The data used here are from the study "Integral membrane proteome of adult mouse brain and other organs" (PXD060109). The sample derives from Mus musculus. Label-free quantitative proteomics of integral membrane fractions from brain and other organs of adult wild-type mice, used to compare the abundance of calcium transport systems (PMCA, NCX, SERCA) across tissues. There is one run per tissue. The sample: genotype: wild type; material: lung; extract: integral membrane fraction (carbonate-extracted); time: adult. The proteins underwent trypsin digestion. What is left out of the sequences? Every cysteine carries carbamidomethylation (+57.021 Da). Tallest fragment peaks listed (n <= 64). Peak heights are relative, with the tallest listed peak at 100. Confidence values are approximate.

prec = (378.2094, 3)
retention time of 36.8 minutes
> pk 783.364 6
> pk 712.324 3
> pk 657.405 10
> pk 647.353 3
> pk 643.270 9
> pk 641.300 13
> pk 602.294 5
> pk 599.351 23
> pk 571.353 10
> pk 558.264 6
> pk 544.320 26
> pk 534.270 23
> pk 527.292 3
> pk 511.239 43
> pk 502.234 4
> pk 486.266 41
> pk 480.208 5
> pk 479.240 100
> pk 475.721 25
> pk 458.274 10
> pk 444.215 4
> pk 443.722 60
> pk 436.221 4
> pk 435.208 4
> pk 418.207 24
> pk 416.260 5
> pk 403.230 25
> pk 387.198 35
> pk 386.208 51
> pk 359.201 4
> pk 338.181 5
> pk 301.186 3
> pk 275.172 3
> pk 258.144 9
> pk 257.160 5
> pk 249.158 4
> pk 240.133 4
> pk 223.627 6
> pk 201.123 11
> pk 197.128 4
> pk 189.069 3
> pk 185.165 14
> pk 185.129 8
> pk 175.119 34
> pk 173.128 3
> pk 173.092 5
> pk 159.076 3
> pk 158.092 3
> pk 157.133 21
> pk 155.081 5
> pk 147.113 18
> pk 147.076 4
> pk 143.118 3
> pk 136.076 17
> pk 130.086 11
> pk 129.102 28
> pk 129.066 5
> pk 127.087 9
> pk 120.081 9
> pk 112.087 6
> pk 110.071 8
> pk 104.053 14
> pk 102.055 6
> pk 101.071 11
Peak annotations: Q immonium 101.071; E immonium 102.055; M immonium 104.053; R-NH3 immonium 112.087; y1-H2O+ 129.102; y1-NH3+ 130.086; y1+ 147.113; y2-H2O+ 257.160; y2-NH3+ 258.144; y2+ 275.172; a3+ 359.201; b3+ 387.198; y4+ 403.230; a4+ 458.274; b4+ 486.266; y5+ 534.270; a5+ 571.353; b5+ 599.351; y6+ 647.353
Rank 1: RTEVLMGAQK, confident
Formula: C47H85N15O15S; Precursor error: -0.6 ppm; Matched intensity: 32%; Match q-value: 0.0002; Observed mass: 1131.606 Da; Residues the ladder does not order: R1-E3, G7-A8